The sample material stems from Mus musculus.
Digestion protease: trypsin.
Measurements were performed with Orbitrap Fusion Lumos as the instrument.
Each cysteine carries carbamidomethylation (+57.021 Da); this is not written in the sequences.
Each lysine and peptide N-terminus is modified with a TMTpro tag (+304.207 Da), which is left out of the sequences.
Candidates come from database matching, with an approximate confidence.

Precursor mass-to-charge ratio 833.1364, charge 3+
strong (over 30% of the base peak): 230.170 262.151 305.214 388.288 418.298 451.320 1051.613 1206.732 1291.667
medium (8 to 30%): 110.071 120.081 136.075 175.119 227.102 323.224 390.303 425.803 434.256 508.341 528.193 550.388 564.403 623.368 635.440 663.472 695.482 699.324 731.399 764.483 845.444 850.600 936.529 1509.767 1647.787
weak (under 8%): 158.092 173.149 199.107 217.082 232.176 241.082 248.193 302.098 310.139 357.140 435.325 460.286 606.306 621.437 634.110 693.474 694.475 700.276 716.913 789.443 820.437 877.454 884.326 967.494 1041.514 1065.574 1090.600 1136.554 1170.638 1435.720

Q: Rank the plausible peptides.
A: LKPGSDPEEGDEALK
Estimated confidence: 99%

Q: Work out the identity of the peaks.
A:
451.320	y1
564.403	y2
635.440	y3
764.483	y4
936.529	y6
1065.574	y7
1291.667	y9
1647.787	y13
418.298	b1
850.600	b2
425.803	b2^2
1206.732	b6
716.913	b8^2
967.494	b13^2
390.303	a1
302.098	internal EGD
357.140	internal PGSD
528.193	internal PEEGD
305.214	tag ion